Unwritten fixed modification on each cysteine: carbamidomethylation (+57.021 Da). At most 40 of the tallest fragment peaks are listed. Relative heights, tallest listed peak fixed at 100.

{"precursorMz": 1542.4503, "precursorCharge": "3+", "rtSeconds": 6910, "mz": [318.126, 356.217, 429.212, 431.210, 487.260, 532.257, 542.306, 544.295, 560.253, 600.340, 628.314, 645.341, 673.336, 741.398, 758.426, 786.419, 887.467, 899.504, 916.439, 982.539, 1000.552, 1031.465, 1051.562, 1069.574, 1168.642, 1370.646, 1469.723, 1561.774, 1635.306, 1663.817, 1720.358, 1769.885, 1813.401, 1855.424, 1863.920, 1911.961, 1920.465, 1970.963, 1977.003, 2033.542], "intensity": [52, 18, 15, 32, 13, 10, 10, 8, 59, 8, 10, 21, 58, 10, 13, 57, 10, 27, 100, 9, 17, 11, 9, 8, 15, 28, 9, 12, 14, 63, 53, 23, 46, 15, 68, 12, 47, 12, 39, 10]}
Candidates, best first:
  MWLEILLTSVLGFAIYWFISRDKEETLPLEDGWWGPGTR (prob. 0.99)
Chemical formula: C220H322N50O58S
Monoisotopic mass: 4624.3505 Da
Cleavages seen: 19 of 38
Source protein: Epoxide hydrolase 1 (EPHX1, P07099)
Taxon: Homo sapiens
Neutral mass: 4624.329 Da
Labelled peaks:
| m/z | ion |
|---|---|
| 487.260 | y5 |
| 916.439 | y8 |
| 1031.465 | y9 |
| 1370.646 | y12 |
| 1970.963 | y17 |
| 1469.723 | y24++ |
| 1561.774 | y26++ |
| 1635.306 | y27++ |
| 1663.817 | y28++ |
| 1720.358 | y29++ |
| 1769.885 | y30++ |
| 1813.401 | y31++ |
| 1863.920 | y32++ |
| 1920.465 | y33++ |
| 2033.542 | y35++ |
| 318.126 | b2 |
| 431.210 | b3 |
| 560.253 | b4 |
| 673.336 | b5 |
| 786.419 | b6 |
| 899.504 | b7 |
| 1000.552 | b8 |
| 1977.003 | b33++ |
| 1855.424 | y32-NH3++ |
| 1911.961 | y33-NH3++ |
| 982.539 | b8-H2O |
| 1069.574 | b9-H2O |
| 1168.642 | b10-H2O |
| 532.257 | a4 |
| 645.341 | a5 |
| 758.426 | a6 |
| 356.217 | LEI internal |
| 429.212 | WLE internal |

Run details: The biological source of the sample is Homo sapiens. The sample: material: lung tissue; clinical group: lung adenocarcinoma tumor; method: nanoLC-MS/MS, Q Exactive Plus, data-dependent, label-free. Protein digestion was performed with trypsin. Acquired with HCD fragmentation.